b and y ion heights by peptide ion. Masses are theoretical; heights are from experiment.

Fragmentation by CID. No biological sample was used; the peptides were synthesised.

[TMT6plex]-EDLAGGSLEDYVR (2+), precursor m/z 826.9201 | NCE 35
274.187 1 = y2
359.213 14 = b1
437.251 75 = y3
474.240 100 = b2
552.278 29 = y4
587.324 29 = b3
658.361 36 = b4
681.320 3 = y5
715.382 13 = b5
772.404 13 = b6
794.404 16 = y6
859.436 13 = b7
881.436 6 = y7
938.458 11 = y8
972.520 10 = b8
995.479 37 = y9
1066.516 36 = y10
1101.562 31 = b9
1179.600 75 = y11
1216.589 96 = b10
1294.627 20 = y12
1379.653 11 = b11
1478.721 16 = b12

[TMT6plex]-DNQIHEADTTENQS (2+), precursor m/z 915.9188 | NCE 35
345.197 10 = b1
459.240 2 = b2
519.264 4 = b7++
576.778 14 = b8++
578.242 3 = y5
587.299 10 = b3
627.302 7 = b9++
677.825 3 = b10++
679.289 2 = y6
700.383 36 = b4
742.347 23 = b11++
743.824 3 = y13++
794.316 5 = y7
799.368 48 = b12++
837.442 35 = b5
863.398 100 = b13++
865.353 7 = y8
966.484 34 = b6
994.396 4 = y9
1037.521 29 = b7
1131.455 19 = y10
1152.548 29 = b8
1244.539 3 = y11
1253.596 12 = b9
1354.644 2 = b10
1483.686 8 = b11
1486.641 4 = y13
1597.729 1 = b12

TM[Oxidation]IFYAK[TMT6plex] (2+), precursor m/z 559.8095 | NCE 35
249.090 35 = b2
362.174 39 = b3
376.276 73 = y1
379.226 1 = y4++
435.768 5 = y5++
447.313 91 = y2
509.243 48 = b4
610.376 100 = y3
672.306 41 = b5
743.343 26 = b6
757.445 75 = y4
870.529 57 = y5

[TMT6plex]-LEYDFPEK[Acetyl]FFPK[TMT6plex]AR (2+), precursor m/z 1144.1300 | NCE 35
343.254 4 = b1
472.297 18 = b2
582.858 2 = y7++
603.414 2 = y3
635.360 8 = b3
695.906 7 = y9++
700.467 17 = y4
750.387 100 = b4
769.440 27 = y10++
847.535 11 = y5
897.456 24 = b5
908.485 5 = y12++
994.604 12 = y6
1021.556 3 = b12++
1057.074 1 = b13++
1123.551 9 = b7
1164.709 11 = y7
1293.656 7 = b8
1390.804 26 = y9
1440.725 4 = b9
1537.873 29 = y10
1587.793 3 = b10
1652.900 3 = y11
1815.963 2 = y12
1945.006 1 = y13

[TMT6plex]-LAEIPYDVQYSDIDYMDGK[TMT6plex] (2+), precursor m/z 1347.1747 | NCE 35
376.276 2 = y1
414.291 13 = b2
433.297 49 = y2
543.334 100 = b3
548.324 9 = y3
656.418 89 = b4
679.365 5 = y4
753.471 4 = b5
842.428 51 = y5
889.411 2 = y13++
916.534 7 = b6
957.455 17 = y6
1019.469 3 = y15++
1031.561 68 = b7
1070.539 32 = y7
1130.630 12 = b8
1185.566 7 = y8
1258.688 12 = b9
1272.598 20 = y9
1421.751 7 = b10
1435.661 13 = y10
1508.783 2 = b11
1563.720 6 = y11
1623.810 14 = b12
1662.788 29 = y12
1736.894 4 = b13
1777.815 4 = y13
1851.921 13 = b14
1940.879 1 = y14

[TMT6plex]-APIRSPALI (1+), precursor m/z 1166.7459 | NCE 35
398.260 4 = b2
413.276 3 = y4
500.308 2 = y5
511.344 21 = b3
656.409 10 = y6
667.445 75 = b4
754.477 47 = b5
769.493 1 = y7
851.530 4 = b6
866.546 41 = y8
922.567 20 = b7
1035.651 100 = b8

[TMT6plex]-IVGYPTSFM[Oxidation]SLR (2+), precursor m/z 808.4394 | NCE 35
343.254 100 = b1
442.323 33 = b2
499.344 33 = b3
662.407 100 = b4
954.471 100 = y8
1174.556 67 = y10
1273.625 100 = y11

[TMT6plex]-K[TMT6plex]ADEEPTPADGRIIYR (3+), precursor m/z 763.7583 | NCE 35
338.182 7 = y2
387.250 18 = b3++
389.240 53 = y6++
446.754 5 = y7++
451.266 4 = y3
451.771 8 = b4++
482.272 3 = y8++
516.292 18 = b5++
530.799 14 = y9++
564.350 15 = y4
581.322 3 = y10++
587.428 14 = b1
615.343 14 = b7++
629.849 100 = y11++
658.465 8 = b2
663.869 3 = b8++
694.370 23 = y12++
699.387 13 = b9++
720.452 20 = y5
756.901 1 = b10++
773.492 55 = b3
777.473 16 = y6
785.412 2 = b11++
816.405 3 = y14++
851.923 9 = y15++
863.462 4 = b12++
892.500 1 = y7
902.535 24 = b4
920.004 2 = b13++
976.546 6 = b14++
1031.577 51 = b5
1058.078 32 = b15++
1060.590 5 = y9
1128.630 2 = b6
1229.678 5 = b7
1258.690 1 = y11
1387.733 1 = y12
1397.768 1 = b9
1512.795 16 = b10
1516.775 1 = y13